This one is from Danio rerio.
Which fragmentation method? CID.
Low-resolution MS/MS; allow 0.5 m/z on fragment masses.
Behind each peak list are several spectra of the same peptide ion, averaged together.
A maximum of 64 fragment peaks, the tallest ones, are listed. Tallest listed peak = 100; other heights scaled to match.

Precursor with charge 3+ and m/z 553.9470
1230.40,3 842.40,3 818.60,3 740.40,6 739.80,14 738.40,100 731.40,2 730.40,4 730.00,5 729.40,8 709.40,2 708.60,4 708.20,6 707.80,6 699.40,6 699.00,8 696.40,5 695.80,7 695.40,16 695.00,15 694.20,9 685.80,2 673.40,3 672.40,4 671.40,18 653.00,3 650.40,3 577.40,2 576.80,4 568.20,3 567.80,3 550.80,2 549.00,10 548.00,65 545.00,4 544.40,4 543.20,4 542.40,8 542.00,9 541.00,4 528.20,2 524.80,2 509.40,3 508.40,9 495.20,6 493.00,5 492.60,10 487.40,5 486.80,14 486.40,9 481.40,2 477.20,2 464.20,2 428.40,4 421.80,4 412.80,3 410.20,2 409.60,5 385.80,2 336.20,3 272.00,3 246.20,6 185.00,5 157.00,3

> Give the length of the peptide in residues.
It contains 14 residues.

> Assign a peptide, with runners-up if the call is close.
AISPDKETFYFDVK
Posterior probability: 0.99

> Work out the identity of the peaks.
y2 = 246.20, b8^2 = 421.80, b9-H2O^2 = 486.40, y12^3 = 492.60, b9^2 = 495.20, y4 = 508.40, y4+i = 509.40, prec-H2O^3 = 548.00, b10^2 = 576.80, b11^2 = 650.40, y5 = 671.40, y5+i = 672.40, y11^2 = 695.00, b12-H2O^2 = 699.00, b12^2 = 707.80, y12^2 = 738.40, y6 = 818.60, b8 = 842.40

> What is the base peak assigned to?
Peak m/z 738.40 -> y12^2: the last 12 residues (SPDKETFYFDVK), charge 2+.